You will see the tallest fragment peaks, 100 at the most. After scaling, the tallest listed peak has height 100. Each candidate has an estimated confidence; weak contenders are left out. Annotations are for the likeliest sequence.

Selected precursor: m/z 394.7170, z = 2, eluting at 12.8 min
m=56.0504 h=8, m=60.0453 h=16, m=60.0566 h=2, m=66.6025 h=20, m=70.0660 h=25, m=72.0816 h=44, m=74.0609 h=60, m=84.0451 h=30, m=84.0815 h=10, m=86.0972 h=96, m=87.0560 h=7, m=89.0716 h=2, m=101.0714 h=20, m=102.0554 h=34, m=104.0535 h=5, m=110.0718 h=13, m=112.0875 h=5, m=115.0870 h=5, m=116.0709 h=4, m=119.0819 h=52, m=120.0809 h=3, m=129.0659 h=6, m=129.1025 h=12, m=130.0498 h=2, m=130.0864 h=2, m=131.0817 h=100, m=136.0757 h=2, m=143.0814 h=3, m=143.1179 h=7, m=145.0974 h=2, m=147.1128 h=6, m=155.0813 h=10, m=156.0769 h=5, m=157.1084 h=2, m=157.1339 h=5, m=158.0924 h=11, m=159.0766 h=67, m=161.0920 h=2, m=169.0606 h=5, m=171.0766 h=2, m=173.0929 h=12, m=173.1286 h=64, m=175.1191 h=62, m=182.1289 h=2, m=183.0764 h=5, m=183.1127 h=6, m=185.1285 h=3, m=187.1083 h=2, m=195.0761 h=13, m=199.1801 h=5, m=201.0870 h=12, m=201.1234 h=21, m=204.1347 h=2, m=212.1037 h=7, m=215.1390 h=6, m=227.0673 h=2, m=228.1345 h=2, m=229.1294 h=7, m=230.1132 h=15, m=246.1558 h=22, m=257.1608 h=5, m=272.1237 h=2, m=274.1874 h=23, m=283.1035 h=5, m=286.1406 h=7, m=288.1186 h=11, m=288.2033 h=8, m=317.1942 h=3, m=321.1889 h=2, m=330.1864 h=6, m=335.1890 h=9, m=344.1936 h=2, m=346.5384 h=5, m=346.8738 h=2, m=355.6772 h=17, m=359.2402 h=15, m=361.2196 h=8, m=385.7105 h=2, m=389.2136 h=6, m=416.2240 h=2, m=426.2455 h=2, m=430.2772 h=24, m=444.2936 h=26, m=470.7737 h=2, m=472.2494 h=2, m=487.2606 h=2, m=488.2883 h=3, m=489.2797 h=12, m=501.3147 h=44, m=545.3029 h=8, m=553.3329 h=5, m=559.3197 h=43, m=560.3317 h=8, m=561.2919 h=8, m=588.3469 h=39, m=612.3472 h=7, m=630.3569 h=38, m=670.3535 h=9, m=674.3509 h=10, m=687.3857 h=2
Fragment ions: [(131.0817, "a2"), (86.0972, "imm(L/I)"), (159.0766, "b2"), (175.1191, "y1"), (501.3147, "y5"), (630.3569, "y6"), (102.0554, "imm(E)"), (84.0451, "imm(E-H2O)"), (430.2772, "y4"), (246.1558, "y2"), (60.0453, "a1"), (359.2402, "y3"), (158.0924, "y1-NH3"), (288.1186, "b3"), (229.1294, "y2-NH3"), (612.3472, "y6-H2O"), (112.0875, "imm(R-NH3)"), (272.1237, "AEA internal"), (157.1084, "y1-H2O"), (385.7105, "prec-H2O++")]
What it could be:
- SAEAALAR (prob. 0.99)
Chemical formula: C32H57N11O12; Error: +0.8 ppm; Bonds covered: 6 of 7; Species: Myxococcus xanthus; Observed mass: 787.419 Da; Order not shown by the fragments: S1-A2

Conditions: Organism: Myxococcus xanthus DK 1622. Conditions of this sample: strain: DK1622 derivative. Peptides were produced with trypsin as the protease. Instrument: Q Exactive.